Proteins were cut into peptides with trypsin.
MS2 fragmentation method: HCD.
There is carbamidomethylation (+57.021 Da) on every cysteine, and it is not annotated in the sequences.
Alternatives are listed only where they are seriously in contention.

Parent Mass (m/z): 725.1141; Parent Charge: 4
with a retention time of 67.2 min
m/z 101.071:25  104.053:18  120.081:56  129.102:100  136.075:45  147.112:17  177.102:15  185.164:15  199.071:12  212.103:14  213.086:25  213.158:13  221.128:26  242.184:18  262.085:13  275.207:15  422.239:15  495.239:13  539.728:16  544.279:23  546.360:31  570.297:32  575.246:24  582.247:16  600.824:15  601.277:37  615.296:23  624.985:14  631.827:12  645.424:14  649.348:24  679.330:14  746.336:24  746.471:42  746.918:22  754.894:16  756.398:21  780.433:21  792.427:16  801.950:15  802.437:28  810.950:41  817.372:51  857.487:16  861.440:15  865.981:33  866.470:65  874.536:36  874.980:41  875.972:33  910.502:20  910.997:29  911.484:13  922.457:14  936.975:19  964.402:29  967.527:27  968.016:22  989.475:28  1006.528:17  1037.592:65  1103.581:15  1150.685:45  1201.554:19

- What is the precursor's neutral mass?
  The expression (m/z − 1.00728) × 4 evaluates to 2896.427 Da.

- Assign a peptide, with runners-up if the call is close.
  LKEEDMAM[Oxidation]NAQQDNILYQTVTGLKK [very high, 99%]

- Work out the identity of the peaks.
  101.071 -> imm. Q, 104.053 -> imm. M, 129.102 -> y(1)-H2O, 136.075 -> imm. Y, 147.112 -> y(1), 242.184 -> b(2), 262.085 -> int(M[Oxidation]N), 275.207 -> y(2), 539.728 -> b(9)^2+, 546.360 -> y(5), 575.246 -> b(10)^2+, 615.296 -> b(5), 645.424 -> y(6), 746.336 -> b(6), 746.471 -> y(7), 746.918 -> y(13)^2+, 801.950 -> y(14)-H2O^2+, 802.437 -> y(14)-NH3^2+, 810.950 -> y(14)^2+, 817.372 -> b(7), 865.981 -> y(15)-H2O^2+, 866.470 -> y(15)-NH3^2+, 874.536 -> y(8), 874.980 -> y(15)^2+, 910.502 -> y(16)^2+, 910.997 -> y(16)^2+ isotope, 964.402 -> b(8), 967.527 -> y(17)^2+, 1037.592 -> y(9), 1150.685 -> y(10)